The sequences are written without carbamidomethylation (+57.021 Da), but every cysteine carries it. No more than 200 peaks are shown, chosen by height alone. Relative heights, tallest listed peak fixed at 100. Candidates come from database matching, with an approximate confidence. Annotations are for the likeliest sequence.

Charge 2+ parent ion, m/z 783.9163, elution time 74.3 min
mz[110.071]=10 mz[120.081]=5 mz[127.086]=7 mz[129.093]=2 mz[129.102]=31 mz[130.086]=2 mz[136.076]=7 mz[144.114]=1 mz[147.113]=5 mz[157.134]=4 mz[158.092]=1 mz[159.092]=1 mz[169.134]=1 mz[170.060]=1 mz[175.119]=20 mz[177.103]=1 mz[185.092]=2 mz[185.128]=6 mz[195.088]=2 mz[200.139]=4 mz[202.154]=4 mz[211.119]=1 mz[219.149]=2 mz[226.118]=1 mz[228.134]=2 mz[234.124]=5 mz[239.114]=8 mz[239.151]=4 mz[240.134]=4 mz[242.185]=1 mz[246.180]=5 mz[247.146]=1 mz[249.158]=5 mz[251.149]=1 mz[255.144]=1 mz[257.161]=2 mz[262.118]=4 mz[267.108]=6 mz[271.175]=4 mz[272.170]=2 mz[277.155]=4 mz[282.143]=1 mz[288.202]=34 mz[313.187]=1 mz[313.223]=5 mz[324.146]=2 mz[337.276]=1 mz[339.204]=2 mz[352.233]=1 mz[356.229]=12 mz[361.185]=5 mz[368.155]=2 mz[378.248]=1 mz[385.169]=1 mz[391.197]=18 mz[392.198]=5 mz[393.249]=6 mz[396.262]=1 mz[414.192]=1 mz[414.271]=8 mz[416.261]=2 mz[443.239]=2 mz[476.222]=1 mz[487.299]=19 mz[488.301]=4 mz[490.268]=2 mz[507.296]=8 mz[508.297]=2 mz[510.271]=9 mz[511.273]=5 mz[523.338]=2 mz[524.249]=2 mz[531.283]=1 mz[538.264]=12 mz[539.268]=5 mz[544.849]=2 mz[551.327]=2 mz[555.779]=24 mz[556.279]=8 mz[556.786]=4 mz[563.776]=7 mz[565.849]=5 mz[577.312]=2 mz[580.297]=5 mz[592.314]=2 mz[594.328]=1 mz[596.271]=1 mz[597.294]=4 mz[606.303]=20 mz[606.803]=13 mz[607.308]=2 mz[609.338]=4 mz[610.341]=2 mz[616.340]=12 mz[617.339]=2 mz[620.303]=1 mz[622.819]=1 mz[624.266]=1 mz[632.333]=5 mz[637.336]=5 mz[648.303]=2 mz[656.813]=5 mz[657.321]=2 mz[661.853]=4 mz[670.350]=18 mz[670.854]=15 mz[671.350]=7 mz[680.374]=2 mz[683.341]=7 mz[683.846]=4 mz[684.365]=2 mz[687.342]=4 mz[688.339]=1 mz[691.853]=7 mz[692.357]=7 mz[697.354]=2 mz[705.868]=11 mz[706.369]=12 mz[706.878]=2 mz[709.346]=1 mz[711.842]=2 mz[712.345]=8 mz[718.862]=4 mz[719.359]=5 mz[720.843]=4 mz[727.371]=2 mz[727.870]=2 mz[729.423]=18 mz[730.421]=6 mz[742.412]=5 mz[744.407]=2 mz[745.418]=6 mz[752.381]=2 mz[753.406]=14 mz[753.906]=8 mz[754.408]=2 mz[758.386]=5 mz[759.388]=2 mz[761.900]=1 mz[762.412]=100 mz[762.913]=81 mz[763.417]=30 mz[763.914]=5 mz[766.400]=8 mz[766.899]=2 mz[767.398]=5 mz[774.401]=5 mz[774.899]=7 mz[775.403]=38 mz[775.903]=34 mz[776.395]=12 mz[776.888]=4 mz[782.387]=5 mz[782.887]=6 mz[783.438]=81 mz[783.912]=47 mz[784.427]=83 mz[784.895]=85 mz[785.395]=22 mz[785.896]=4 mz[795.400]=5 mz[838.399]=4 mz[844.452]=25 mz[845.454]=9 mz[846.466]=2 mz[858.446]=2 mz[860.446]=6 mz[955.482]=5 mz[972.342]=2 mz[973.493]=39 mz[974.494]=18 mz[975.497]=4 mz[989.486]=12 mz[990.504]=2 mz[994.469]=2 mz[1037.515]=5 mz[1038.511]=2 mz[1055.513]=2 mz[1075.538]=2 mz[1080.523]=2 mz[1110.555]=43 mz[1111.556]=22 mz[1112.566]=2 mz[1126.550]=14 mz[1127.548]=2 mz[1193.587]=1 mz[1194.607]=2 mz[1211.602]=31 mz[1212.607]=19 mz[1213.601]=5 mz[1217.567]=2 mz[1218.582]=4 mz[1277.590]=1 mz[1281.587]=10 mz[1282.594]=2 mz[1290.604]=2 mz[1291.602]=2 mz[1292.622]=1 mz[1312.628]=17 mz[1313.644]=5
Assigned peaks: precursor++ at 783.912 | y9 at 1110.555 | y8 at 973.493 | precursor-NH3++ at 775.403 | y2 at 288.202 | precursor-NH3++ isotope at 775.903 | y10 at 1211.602 | a1 at 129.102 | y7 at 844.452 | y9++ at 555.779 | y9 isotope at 1111.556 | y1 at 175.119 | y10++ at 606.303 | y10 isotope at 1212.607 | y4 at 487.299 | y11++ at 670.350 | y6 at 729.423 | y8 isotope at 974.494 | y11++ isotope at 670.854 | y10++ isotope at 606.803 | y5 at 616.340 | y12++ isotope at 706.369 | b3 at 356.229 | y12++ at 705.868 | imm. H at 110.071 | y7 isotope at 845.454 | y9++ isotope at 556.279 | internal-TH at 239.114 | y11++ 2nd isotope at 671.350 | internal-HE at 267.108 | y6 isotope at 730.421 | y10 2nd isotope at 1213.601 | y8-H2O at 955.482 | y10-H2O++ at 597.294 | y4 isotope at 488.301 | y8 2nd isotope at 975.497 | y2-NH3 at 271.175 | a2 at 200.139 | b7 at 838.399 | y9 2nd isotope at 1112.566 | y3 at 416.261 | b3-NH3 at 339.204 | y5 isotope at 617.339 | internal-THE at 368.155 | y12-NH3++ at 697.354 | b9 at 1080.523 | y10++ 2nd isotope at 607.308 | b5-NH3 at 577.312 | b2 at 228.134 | y10-H2O at 1193.587 | y1-NH3 at 158.092 | internal-TH-CO at 211.119 | internal-AQI at 313.187
Peptide candidates:
- (carb)-IAKTHEDIEAQIR	0.98
Molecular formula: C66H111N21O23
Monoisotopic mass: 1565.8162 Da
Intensity explained: 40%
From protein: Splicing factor 3B subunit 1 (SF3B1, O75533)
Residues: 4-16
Species: Homo sapiens
Neutral mass: 1565.818 Da
Order taken from the database: none

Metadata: The sample was obtained from Homo sapiens. Sample details: strain: LoVo. The proteins underwent trypsin digestion. Peptides were fragmented with HCD.